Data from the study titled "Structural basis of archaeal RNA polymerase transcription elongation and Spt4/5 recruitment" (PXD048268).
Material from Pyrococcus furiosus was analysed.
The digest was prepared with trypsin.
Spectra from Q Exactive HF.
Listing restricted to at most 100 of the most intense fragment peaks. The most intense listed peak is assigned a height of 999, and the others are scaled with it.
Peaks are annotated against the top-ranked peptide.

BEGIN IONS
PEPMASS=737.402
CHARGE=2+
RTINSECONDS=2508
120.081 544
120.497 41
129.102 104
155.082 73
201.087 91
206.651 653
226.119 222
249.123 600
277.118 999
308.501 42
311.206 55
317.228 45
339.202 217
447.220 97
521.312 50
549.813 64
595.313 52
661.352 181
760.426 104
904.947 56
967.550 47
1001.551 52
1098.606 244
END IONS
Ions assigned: 120.081 -> immonium F; 129.102 -> y1-H2O; 155.082 -> int(PG); 226.119 -> int(PGA); 249.123 -> a2; 277.118 -> b2; 339.202 -> int(PGAL); 447.220 -> y4; 549.813 -> y11²⁺; 661.352 -> y6; 760.426 -> y7; 1001.551 -> y10; 1098.606 -> y11
Peptide: FEVPGALVTIEGNK
Certainty: fairly confident, 90%
Alternatives: none
Modified residues: none
Elemental formula: C67H108N16O21
Theoretical neutral mass: 1472.7875 Da
Cleavages seen: 6 of 13
From protein: Translation initiation factor 2 subunit beta (eif2b, Q8U3I5)
Position in protein: 30-43
Order taken from the database: F1-E2, G5-L7, T9-I10, E11-K14